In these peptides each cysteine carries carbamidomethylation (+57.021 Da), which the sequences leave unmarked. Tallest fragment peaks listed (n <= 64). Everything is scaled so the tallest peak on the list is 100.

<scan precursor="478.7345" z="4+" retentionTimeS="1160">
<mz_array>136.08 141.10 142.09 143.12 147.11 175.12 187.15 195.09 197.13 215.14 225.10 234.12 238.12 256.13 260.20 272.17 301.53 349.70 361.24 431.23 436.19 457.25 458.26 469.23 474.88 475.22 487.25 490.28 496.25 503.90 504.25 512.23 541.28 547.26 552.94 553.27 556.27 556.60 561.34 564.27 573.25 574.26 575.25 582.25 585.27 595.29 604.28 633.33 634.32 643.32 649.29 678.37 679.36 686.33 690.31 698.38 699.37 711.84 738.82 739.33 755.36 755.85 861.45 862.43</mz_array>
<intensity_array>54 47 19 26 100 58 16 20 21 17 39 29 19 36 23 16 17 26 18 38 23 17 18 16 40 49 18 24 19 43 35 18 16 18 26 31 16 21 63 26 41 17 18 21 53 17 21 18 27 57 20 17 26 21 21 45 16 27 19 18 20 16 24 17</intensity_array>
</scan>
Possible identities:
1. (+27.99)-LNFSHGTHEYHAETIK: 80%
2. none of these: 20%
Labelled peaks:
m/z 136.08: immonium Y
m/z 142.09: b1
m/z 147.11: y1
m/z 238.12: b2-H2O
m/z 256.13: b2
m/z 260.20: y2
m/z 349.70: y6++
m/z 361.24: y3
m/z 431.23: y7++
m/z 474.88: b12+++
m/z 490.28: y4
m/z 503.90: y13+++
m/z 552.94: y14+++
m/z 553.27: y14+++ isotope
m/z 564.27: y9++
m/z 634.32: y11-H2O++
m/z 643.32: y11++
m/z 698.38: y6
m/z 711.84: y12++
m/z 755.36: y13++
m/z 861.45: y7

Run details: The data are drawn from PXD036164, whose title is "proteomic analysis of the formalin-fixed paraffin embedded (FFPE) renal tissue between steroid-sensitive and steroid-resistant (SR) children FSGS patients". Organism: Homo sapiens. Sample details: material: kidney biopsy, formalin-fixed paraffin-embedded; clinical group: focal segmental glomerulosclerosis (children). Protease: trypsin. Fragmentation was carried out by HCD, with Q Exactive HF as the instrument.